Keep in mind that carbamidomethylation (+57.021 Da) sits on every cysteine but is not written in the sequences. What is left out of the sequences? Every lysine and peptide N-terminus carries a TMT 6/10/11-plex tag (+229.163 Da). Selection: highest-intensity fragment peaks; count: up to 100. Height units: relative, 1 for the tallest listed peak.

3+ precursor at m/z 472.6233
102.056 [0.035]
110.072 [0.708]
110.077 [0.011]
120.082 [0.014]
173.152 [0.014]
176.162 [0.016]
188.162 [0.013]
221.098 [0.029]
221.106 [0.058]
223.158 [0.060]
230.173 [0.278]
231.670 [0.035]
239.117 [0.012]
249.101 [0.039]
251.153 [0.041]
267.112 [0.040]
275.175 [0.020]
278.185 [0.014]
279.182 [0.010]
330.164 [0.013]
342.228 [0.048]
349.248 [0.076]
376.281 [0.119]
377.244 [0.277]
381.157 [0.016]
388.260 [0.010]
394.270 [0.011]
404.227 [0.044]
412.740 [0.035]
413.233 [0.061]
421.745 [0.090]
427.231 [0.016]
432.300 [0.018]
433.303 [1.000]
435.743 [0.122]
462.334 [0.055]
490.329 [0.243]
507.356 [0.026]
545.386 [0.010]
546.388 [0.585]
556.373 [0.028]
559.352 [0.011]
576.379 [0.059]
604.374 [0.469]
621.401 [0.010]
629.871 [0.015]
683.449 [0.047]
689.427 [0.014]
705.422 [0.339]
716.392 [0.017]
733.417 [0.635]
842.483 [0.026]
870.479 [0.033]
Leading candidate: FINEHLGK (secure)
Molecular formula: C60[13C]8H108N14[15N]2O16; Precursor mass error: +10.0 ppm; Explained intensity: 90%; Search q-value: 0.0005; Source protein: ATP-dependent endonuclease of the OLD family-like protein (Dhaf_0640, B8FV59); Neutral mass: 1414.848 Da; Order not fixed by the main ion series: none
Annotation: 376.281 y1, 433.303 y2, 546.388 y3, 683.449 y4, 342.228 y4^2, 377.244 b1, 490.329 b2, 604.374 b3, 733.417 b4, 870.479 b5, 435.743 b5^2, 716.392 b4-NH3, 427.231 b5-NH3^2, 349.248 a1, 462.334 a2, 576.379 a3, 705.422 a4, 842.483 a5, 223.158 int. HL-CO, 239.117 int. EH-CO, 249.101 int. EH-H2O, 251.153 int. HL, 267.112 int. EH, 381.157 int. NEH, 102.056 imm(E), 110.072 imm(H), 120.082 imm(F), 230.173 tag ion

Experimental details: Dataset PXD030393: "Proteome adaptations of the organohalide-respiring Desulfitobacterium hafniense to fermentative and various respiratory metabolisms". The sample material stems from Desulfitobacterium hafniense DCB-2. Peptides were produced with trypsin as the protease. Measured on Orbitrap Fusion Lumos (HCD).